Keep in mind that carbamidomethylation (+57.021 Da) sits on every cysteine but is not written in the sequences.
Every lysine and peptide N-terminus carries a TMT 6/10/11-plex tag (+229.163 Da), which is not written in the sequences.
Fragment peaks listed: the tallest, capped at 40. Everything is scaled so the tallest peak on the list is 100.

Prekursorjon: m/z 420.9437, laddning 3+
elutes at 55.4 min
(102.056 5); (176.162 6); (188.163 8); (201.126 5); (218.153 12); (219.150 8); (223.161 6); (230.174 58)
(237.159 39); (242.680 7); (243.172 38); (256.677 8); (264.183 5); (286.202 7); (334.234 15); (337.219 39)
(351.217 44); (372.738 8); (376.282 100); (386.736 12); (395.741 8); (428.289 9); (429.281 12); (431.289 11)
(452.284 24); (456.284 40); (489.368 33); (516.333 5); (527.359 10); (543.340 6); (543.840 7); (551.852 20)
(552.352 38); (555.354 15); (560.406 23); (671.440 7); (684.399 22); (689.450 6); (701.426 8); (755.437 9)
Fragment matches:
376.282	y1 +K
489.368	y2 +I
560.406	y3 +A
689.450	y4 +E
237.159	b2++ +SR
701.426	b4 +VE
351.217	b4++
386.736	b5++ +A
671.440	y4-H2O
456.284	b2-NH3
555.354	b3-NH3
684.399	b4-NH3
755.437	b5-NH3
102.056	E immonium
230.174	tag ion
Best hit: SRVEAIK (prob. 99%)
Modified residues: only the fixed ones; Chemical formula: C50[13C]8H103N13[15N]2O15; Calculated monoisotopic mass: 1259.7967 Da; Precursor error: +9.9 ppm; Bonds covered: 5 of 6; Taxon: Desulfitobacterium hafniense; Order not fixed by the main ion series: S1-R2

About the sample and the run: Source organism: Desulfitobacterium hafniense DCB-2. The sample: strain: DCB-2; material: cells; extract: OFF-Gel peptide fraction; fraction: 12. Digest: trypsin. The measurements used Orbitrap Fusion Lumos as the mass spectrometer and HCD for fragmentation.